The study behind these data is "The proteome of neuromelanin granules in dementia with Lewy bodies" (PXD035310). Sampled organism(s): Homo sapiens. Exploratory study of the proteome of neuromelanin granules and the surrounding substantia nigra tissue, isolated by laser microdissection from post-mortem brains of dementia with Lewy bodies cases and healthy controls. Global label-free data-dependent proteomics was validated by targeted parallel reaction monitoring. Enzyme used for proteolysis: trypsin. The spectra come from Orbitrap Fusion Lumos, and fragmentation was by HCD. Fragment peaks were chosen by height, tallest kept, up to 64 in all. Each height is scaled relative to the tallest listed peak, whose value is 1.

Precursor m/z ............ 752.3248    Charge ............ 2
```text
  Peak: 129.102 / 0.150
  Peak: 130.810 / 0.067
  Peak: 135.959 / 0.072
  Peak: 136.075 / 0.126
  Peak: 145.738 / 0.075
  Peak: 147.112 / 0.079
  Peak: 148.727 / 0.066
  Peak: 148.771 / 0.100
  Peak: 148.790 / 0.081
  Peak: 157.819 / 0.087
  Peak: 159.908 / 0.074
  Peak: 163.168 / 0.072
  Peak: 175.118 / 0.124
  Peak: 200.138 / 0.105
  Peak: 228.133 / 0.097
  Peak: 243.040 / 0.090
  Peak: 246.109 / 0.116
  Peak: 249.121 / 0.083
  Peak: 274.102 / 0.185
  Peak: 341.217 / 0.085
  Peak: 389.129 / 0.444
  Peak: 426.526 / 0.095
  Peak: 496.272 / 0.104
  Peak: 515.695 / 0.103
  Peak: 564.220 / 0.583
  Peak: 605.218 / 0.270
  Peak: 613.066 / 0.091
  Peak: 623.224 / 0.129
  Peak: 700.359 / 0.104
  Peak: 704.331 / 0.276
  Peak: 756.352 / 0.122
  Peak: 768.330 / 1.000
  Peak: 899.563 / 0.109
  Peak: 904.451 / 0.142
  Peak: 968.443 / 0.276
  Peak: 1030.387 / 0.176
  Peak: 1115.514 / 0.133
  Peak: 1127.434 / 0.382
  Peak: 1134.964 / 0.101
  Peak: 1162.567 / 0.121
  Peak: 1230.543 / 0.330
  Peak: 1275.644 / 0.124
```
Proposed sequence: [Carbamidomethyl]-SEDFSLPAYM[Oxidation]DR
How sure: 65%
Runners-up: [Carbamidomethyl]-SEDFSLP[Oxidation]AYMDR (5%)
Too few site-determining ions to place the modification firmly.
Observed mass: 1502.635 Da
Peak annotations for the leading candidate:
ion	m/z
y1	175.118
y6	768.330
y8	968.443
y9	1115.514
y10	1230.543
b2	274.102
b3	389.129
b5	623.224
y6-CH4SO	704.331
y8-CH4SO	904.451
b5-H2O	605.218
a2	246.109
immonium Y	136.075